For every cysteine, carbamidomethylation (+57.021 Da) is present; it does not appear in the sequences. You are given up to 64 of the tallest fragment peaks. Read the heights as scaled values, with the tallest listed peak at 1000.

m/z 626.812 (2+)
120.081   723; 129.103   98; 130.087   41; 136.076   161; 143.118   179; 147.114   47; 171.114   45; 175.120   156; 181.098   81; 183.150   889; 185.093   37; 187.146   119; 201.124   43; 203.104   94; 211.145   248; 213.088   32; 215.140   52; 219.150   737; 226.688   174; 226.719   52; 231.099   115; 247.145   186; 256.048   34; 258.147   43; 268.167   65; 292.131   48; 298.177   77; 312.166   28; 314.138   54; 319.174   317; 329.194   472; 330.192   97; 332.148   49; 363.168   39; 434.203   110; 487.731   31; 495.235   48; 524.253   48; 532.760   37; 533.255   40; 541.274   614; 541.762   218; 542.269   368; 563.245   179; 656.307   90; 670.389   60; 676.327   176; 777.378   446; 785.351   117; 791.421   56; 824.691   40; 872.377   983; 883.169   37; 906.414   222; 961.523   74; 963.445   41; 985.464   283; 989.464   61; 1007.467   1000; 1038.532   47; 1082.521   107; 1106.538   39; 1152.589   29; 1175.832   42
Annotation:
ion	m/z
y1 +R	175.120
y3 +GP	329.194
y5 +PD	541.274
y6 +D	656.307
y7 +E	785.351
y8 +S	872.377
y9 +I	985.464
y10 +P	1082.521
y10++	541.762
b2 +GL	171.114
b3 +P	268.167
y3-NH3	312.166
y5-NH3	524.253
y10-H2O++	532.760
y10-NH3++	533.255
b9-H2O	906.414
b10-H2O	963.445
a2	143.118
int(PIS)	298.177
Candidates, best first:
* GLPISEDPDGPR, 99%
Mods: none
Chemical formula: C53H85N15O20
Monoisotopic mass: 1251.6095 Da
Matched intensity: 34%
Cleavages seen: 8 of 11
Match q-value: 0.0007
From protein: POZ-, AT hook-, and zinc finger-containing protein 1 (PATZ1, Q9HBE1)
Termini: one end was not made by the enzyme

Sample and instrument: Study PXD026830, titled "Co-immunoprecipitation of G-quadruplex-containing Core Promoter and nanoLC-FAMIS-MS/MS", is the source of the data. The specimen is from Homo sapiens. Conditions of this sample: strain: HEK293T; material: nuclear extract; extract: pull-down with biotinylated G4-containing core promoter DNA; treatment: vehicle (DMSO). The digestion used trypsin. Instrument: Orbitrap Exploris 480; fragmentation: HCD.